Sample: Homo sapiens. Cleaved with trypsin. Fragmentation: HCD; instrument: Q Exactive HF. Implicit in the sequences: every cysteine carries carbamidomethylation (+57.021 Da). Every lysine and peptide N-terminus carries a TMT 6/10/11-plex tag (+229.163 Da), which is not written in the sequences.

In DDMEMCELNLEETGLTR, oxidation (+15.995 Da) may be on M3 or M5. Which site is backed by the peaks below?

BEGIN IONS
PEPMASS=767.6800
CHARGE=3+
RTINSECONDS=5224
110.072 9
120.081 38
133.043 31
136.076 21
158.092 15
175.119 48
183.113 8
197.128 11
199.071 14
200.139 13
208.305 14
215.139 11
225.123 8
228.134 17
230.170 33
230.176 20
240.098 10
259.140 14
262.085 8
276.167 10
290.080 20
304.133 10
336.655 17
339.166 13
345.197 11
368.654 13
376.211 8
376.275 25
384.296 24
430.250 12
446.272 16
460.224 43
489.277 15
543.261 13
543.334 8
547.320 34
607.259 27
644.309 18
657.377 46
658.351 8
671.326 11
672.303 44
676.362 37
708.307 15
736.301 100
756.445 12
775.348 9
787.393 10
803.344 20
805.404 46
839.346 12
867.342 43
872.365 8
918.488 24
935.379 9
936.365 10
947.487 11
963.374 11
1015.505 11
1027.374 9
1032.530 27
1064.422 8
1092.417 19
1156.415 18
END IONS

M3 fits b3 at 607.259 and b4 at 736.301; the alternative, M5, fails to. With the modification at M3, the peptide reads DDM[+15.9949]EMCELNLEETGLTR.

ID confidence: 0.99
Assigned peaks: 175.119 -> y1, 276.167 -> y2, 446.272 -> y4, 547.320 -> y5, 676.362 -> y6, 805.404 -> y7, 918.488 -> y8, 1032.530 -> y9, 345.197 -> b1, 460.224 -> b2, 607.259 -> b3, 736.301 -> b4, 867.342 -> b5, 1027.374 -> b6, 1156.415 -> b7, 158.092 -> y1-NH3, 259.140 -> y2-NH3, 658.351 -> y6-H2O, 787.393 -> y7-H2O, 1015.505 -> y9-NH3, 543.261 -> b3-CH4SO, 672.303 -> b4-CH4SO, 803.344 -> b5-CH4SO, 963.374 -> b6-CH4SO, 1092.417 -> b7-CH4SO, 708.307 -> a4, 839.346 -> a5, 197.128 -> int. LT-H2O, 200.139 -> int. LN-CO, 215.139 -> int. LT, 228.134 -> int. LN, 262.085 -> int. CE-CO, 290.080 -> int. CE, 133.043 -> C(cam) immonium, 230.170 -> tag ion
Apparently also in the isolation window: EALNVFGNDYDTEDGTGVR, charge 3, m/z 767.70; its peaks: 430.250 -> b2, 489.277 -> y5, 543.334 -> b3, 657.377 -> b4, 756.445 -> b5